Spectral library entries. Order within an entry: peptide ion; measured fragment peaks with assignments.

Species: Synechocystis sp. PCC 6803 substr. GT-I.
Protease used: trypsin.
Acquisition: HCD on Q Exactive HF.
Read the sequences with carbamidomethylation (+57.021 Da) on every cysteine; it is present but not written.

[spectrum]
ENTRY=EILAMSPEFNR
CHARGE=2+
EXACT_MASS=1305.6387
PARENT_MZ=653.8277
#;Peak m/z;INTENSITY [%];annotation
1;102.06;4;a1
2;104.05;7;imm M
3;115.09;4;
4;120.08;4;imm F
5;129.07;4;
6;136.08;13;
7;143.08;5;
8;147.11;5;
9;157.13;9;LA-CO internal
10;175.12;7;y1
11;184.07;4;
12;185.13;14;LA internal
13;195.08;4;
14;197.13;13;
15;199.18;6;IL-CO internal
16;212.07;6;
17;215.14;100;a2
18;219.08;6;MS internal
19;225.12;14;b2-H2O
20;226.16;4;
21;227.10;5;PE internal
22;227.18;6;IL internal
23;229.09;9;
24;243.13;68;b2
25;244.17;21;
26;249.16;22;
27;256.14;5;
28;257.12;6;
29;277.15;5;
30;284.14;8;
31;289.16;4;y2
32;303.18;5;
33;310.21;5;
34;314.17;4;
35;326.15;6;
36;331.67;12;y5^2
37;338.21;44;b3-H2O
38;354.14;5;
39;356.22;24;b3
40;371.17;6;
41;375.18;4;y6^2
42;409.24;21;b4-H2O
43;413.18;11;
44;427.25;12;b4
45;430.24;9;
46;436.23;10;y3
47;470.24;9;
48;510.24;8;
49;565.27;4;y4
50;592.25;4;
51;656.34;46;
52;662.33;67;y5
53;696.31;7;
54;732.33;4;y6-NH3
55;749.36;91;y6
56;842.42;8;
57;862.39;4;y7-H2O
58;863.38;4;y7-NH3
59;880.40;84;y7
60;939.47;42;
61;951.44;78;y8
62;1029.59;9;
63;1053.52;4;
64;1064.52;54;y9
Estimated confidence: secure, 99%

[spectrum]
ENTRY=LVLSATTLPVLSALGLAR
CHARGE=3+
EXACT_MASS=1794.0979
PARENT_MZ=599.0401
#;Peak m/z;INTENSITY [%];annotation
1;124.08;18;
2;133.09;53;
3;136.08;5;
4;146.09;5;
5;169.13;42;PV-CO internal
6;175.12;32;y1
7;177.11;26;
8;178.05;7;
9;179.04;8;
10;183.11;5;LS-H2O internal
11;185.16;59;a2
12;197.13;35;PV internal
13;201.12;16;LS internal
14;210.03;7;
15;211.42;27;
16;211.44;14;
17;211.45;7;
18;211.46;8;
19;211.46;6;
20;213.16;56;b2
21;215.14;5;TL internal
22;229.13;5;y2-NH3
23;254.15;6;LSA-H2O internal
24;272.16;5;LSA internal
25;296.20;4;
26;310.21;7;LPV internal
27;326.24;7;b3
28;343.16;7;
29;359.24;5;y3
30;360.23;4;
31;371.23;5;VLSA internal
32;379.23;7;
33;397.25;7;PVLS internal
34;399.22;4;
35;400.75;4;y8^2
36;401.59;5;
37;416.26;71;y4
38;438.23;17;
39;448.78;7;
40;456.25;8;
41;456.96;5;
42;468.25;5;
43;484.31;5;b5
44;498.81;15;y10^2
45;503.31;4;
46;529.35;55;y5
47;542.01;15;
48;551.32;5;
49;569.33;8;
50;570.03;35;
51;650.38;15;
52;668.40;16;b7-H2O
53;686.41;7;b7
54;687.41;100;y7
55;716.39;7;
56;763.47;6;
57;769.28;5;
58;781.48;22;b8-H2O
59;799.49;8;b8
60;800.50;80;y8
61;829.48;6;
62;899.57;18;y9
63;996.62;84;y10
64;1051.52;5;
Estimated confidence: secure, 99%